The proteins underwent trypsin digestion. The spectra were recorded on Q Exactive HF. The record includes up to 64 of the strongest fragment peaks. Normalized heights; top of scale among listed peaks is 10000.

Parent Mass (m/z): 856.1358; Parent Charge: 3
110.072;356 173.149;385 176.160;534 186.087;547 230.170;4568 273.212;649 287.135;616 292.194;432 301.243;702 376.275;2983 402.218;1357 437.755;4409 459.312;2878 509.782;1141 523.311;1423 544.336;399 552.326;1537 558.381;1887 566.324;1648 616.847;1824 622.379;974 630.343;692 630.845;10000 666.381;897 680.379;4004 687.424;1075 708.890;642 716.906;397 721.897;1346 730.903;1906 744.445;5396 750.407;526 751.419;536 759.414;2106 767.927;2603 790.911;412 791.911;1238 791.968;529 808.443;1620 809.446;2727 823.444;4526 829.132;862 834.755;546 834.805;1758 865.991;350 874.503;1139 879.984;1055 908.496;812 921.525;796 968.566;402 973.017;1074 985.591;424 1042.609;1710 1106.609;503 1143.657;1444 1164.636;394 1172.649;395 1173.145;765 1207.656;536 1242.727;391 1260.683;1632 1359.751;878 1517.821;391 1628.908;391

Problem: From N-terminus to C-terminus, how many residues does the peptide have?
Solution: 18 residues.

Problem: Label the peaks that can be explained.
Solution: y_1 at 376.275 | y_2 at 523.311 | y_3 at 622.379 | y_4 at 751.419 | y_5 at 808.443 | y_6 at 921.525 | y_8 at 1106.609 | y_9 at 1207.656 | b_2 at 402.218 | b_4 at 874.503 | b_4(2+) at 437.755 | b_6(2+) at 509.782 | b_7(2+) at 566.324 | b_8 at 1260.683 | b_8(2+) at 630.845 | b_9 at 1359.751 | b_9(2+) at 680.379 | b_10(2+) at 730.903 | b_11 at 1517.821 | b_11(2+) at 759.414 | b_12(2+) at 823.444 | b_13(2+) at 879.984 | b_14(2+) at 908.496 | b_15(2+) at 973.017 | y_2-64 at 459.312 | y_3-64 at 558.381 | y_4-64 at 687.424 | y_5-64 at 744.445 | y_7-64 at 985.591 | y_8-64 at 1042.609 | y_9-64 at 1143.657 | y_10-64 at 1242.727 | y_13-18(2+) at 809.446 | y_14-64 at 1628.908 | b_10-18(2+) at 721.897 | b_11-18(2+) at 750.407 | precursor-64(3+) at 834.805 | int GQ at 186.087 | int TGQ at 287.135 | whole tag at 230.170

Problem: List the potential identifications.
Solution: [TMT6plex]-GDK[TMT6plex]DGSLEVTGQLGEVM[Oxidation]K[TMT6plex]
Reliability: 99%